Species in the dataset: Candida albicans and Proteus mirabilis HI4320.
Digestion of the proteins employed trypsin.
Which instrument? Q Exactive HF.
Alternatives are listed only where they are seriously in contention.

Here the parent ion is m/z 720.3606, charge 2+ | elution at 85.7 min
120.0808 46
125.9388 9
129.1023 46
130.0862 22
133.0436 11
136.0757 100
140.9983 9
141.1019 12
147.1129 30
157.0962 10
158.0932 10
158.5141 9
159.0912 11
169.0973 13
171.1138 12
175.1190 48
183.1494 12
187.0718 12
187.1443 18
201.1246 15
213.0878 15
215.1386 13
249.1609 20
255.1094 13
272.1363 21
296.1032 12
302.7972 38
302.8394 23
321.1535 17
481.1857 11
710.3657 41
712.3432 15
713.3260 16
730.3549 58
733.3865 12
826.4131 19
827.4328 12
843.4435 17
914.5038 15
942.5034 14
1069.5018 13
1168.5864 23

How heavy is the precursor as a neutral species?
Evaluating 2 × (m/z − 1.00728) gives 1438.707 Da.

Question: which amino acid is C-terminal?
Arginine, written R.

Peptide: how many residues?
It contains 11 residues.

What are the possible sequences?
RDVMIDLVC[Carbamidomethyl]YR [secure, 99%]

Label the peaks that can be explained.
| m/z | ion |
|---|---|
| 133.0436 | immonium C(cam) |
| 136.0757 | immonium Y |
| 158.0932 | y1-NH3 |
| 175.1190 | y1 |
| 255.1094 | b2-NH3 |
| 272.1363 | b2 |
| 321.1535 | y2-NH3 |
| 481.1857 | y3-NH3 |
| 710.3657 | y5 |
| 712.3432 | b6-H2O |
| 713.3260 | b6-NH3 |
| 730.3549 | b6 |
| 826.4131 | b7-NH3 |
| 843.4435 | b7 |
| 942.5034 | b8 |
| 1168.5864 | y9 |

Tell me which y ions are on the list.
y1, y5 and y9.

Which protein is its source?
2-oxoglutarate dehydrogenase E1 component (sucA, B4ESQ9, Proteus mirabilis), residues 447 to 457.

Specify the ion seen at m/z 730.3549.
The annotation at m/z 730.3549 is b6, which stands for the first 6 residues (RDVMID), charge 1+.

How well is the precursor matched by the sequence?
Since the calculated m/z is 720.3603, the error works out to +0.4 ppm.